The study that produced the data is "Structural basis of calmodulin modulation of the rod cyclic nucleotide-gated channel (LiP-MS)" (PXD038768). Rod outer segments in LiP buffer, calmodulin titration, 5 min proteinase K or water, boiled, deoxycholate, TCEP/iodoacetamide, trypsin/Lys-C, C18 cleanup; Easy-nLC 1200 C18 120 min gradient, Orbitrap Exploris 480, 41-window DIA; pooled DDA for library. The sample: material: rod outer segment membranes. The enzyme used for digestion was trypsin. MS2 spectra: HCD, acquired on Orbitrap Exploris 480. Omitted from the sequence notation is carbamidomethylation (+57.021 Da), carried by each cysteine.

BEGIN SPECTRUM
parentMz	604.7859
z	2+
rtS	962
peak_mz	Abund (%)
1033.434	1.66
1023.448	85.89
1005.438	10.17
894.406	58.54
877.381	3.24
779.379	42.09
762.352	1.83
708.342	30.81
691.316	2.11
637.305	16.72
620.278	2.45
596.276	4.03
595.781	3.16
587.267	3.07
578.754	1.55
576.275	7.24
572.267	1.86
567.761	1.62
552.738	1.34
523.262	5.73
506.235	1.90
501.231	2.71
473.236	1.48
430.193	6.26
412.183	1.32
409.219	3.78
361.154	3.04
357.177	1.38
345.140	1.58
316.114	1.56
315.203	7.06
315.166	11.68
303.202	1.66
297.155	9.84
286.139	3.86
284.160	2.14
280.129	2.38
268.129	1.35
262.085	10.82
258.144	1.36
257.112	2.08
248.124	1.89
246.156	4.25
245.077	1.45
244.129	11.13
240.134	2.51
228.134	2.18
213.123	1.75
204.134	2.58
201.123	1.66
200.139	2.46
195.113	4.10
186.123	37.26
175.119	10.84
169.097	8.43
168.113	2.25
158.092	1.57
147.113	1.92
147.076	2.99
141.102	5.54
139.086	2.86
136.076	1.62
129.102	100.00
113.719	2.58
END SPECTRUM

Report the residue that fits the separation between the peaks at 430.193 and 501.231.
The difference is 71.038, which corresponds to alanine (A), residue mass 71.037.

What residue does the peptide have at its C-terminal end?
That is arginine (R).

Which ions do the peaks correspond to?
mz,ion
175.119,y1
246.156,y2
409.219,y3
523.262,y4
637.305,y5
708.342,y6
779.379,y7
894.406,y8
1023.448,y9
576.275,y10++
186.123,b2
315.166,b3
430.193,b4
501.231,b5
572.267,b6
158.092,y1-NH3
506.235,y4-NH3
620.278,y5-NH3
691.316,y6-NH3
762.352,y7-NH3
877.381,y8-NH3
1005.438,y9-H2O
567.761,y10-NH3++
168.113,b2-H2O
169.097,b2-NH3
297.155,b3-H2O
412.183,b4-H2O
473.236,a5
595.781,prec-H2O++
596.276,prec-NH3++
240.134,internal KE-H2O
245.077,internal ED
258.144,internal KE
316.114,internal EDA
136.076,Imm-Y

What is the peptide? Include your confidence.
GKEDAANNYAR
Posterior probability: 99%
Other contenders: -